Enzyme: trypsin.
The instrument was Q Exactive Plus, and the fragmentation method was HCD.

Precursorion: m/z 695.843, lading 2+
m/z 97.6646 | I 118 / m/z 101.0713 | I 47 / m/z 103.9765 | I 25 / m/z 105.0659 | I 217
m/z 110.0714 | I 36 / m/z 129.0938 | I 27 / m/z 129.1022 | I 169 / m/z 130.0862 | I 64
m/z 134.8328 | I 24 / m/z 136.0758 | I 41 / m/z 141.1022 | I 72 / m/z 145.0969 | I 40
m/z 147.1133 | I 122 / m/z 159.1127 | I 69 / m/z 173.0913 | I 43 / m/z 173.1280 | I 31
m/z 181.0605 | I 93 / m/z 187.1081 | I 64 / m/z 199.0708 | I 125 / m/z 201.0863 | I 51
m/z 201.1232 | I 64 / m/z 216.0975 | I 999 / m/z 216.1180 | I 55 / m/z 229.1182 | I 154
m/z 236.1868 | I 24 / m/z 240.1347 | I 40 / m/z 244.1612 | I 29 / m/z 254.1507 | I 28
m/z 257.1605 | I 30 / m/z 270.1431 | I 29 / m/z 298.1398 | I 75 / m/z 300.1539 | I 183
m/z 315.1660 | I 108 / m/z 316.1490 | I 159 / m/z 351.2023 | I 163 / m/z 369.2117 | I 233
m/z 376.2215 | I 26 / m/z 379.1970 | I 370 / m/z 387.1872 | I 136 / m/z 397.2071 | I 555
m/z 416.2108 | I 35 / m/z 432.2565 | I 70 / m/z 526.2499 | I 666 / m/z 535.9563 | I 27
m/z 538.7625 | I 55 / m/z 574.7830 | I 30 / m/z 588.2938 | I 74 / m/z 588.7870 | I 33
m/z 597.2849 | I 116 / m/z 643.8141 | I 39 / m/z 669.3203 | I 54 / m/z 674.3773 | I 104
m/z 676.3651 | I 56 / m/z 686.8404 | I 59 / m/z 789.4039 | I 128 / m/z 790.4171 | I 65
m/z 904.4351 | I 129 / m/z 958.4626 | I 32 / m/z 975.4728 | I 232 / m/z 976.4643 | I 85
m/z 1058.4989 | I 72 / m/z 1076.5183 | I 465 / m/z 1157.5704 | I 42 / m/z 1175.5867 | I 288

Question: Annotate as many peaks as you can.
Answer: 147.1133 y_1 | 432.2565 y_3 | 674.3773 y_5 | 789.4039 y_6 | 904.4351 y_7 | 975.4728 y_8 | 1076.5183 y_9 | 538.7625 y_9²⁺ | 1175.5867 y_10 | 588.2938 y_10²⁺ | 216.0975 b_2 | 315.1660 b_3 | 416.2108 b_4 | 129.1022 y_1-H2O | 130.0862 y_1-NH3 | 1058.4989 y_9-H2O | 1157.5704 y_10-H2O | 643.8141 y_11-NH3²⁺ | 199.0708 b_2-NH3 | 298.1398 b_3-NH3 | 686.8404 precursor-H2O²⁺ | 145.0969 int. TA-CO | 173.0913 int. TA | 173.1280 int. VT-CO | 201.1232 int. VT | 229.1182 int. DL | 387.1872 int. VTAD | 101.0713 imm. Q

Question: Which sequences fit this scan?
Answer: {"SQVTADDLEREK": 0.99}

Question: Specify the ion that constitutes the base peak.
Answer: m/z 216.0975, ion b_2, the first 2 residues (SQ), charge 1+.

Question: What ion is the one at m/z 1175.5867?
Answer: m/z 1175.5867 is assigned as y_10, that is, the last 10 residues (VTADDLEREK), charge 1+.

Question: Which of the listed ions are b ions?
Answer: b2, b3 and b4.

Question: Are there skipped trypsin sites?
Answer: Total missed: 1 (after R10).